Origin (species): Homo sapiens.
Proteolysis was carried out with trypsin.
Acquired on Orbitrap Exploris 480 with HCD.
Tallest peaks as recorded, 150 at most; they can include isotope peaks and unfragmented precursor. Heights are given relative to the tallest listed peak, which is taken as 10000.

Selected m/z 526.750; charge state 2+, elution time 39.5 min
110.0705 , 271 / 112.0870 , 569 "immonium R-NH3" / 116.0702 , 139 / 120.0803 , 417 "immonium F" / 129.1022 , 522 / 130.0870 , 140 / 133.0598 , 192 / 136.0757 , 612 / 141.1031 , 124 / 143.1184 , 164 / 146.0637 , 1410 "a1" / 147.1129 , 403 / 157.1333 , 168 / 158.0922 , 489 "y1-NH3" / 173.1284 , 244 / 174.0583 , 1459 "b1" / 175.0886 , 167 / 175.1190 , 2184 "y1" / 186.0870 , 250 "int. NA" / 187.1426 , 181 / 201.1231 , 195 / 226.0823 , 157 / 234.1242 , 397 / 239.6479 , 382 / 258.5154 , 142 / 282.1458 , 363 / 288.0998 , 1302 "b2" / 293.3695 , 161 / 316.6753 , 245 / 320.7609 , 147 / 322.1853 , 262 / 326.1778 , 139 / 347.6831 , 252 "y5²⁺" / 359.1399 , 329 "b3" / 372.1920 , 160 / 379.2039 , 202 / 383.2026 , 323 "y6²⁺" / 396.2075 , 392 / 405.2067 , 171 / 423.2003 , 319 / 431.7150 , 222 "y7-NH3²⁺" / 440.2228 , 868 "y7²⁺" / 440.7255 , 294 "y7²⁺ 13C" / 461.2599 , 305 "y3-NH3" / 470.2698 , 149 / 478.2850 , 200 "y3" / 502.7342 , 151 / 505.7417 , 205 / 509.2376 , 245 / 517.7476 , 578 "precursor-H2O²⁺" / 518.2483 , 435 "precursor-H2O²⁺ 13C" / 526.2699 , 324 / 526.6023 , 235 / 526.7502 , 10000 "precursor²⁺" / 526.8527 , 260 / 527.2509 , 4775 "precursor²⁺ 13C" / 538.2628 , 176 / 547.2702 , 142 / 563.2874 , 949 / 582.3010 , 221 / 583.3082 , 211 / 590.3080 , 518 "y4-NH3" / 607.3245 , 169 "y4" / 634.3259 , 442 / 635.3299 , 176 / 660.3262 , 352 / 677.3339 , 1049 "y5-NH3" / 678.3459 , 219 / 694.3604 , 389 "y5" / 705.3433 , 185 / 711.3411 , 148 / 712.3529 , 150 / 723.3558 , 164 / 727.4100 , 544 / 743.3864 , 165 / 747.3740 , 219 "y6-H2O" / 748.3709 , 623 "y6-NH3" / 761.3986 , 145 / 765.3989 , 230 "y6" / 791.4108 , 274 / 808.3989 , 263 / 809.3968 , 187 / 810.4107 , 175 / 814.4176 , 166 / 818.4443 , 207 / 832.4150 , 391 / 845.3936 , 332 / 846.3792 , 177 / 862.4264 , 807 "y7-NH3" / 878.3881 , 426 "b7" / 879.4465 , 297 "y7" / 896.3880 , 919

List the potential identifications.
[Acetyl]-MNASEFRR
Estimated confidence: confident, 99%

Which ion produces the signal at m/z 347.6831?
m/z 347.6831 is assigned as y5²⁺, that is, the last 5 residues (SEFRR), charge 2+.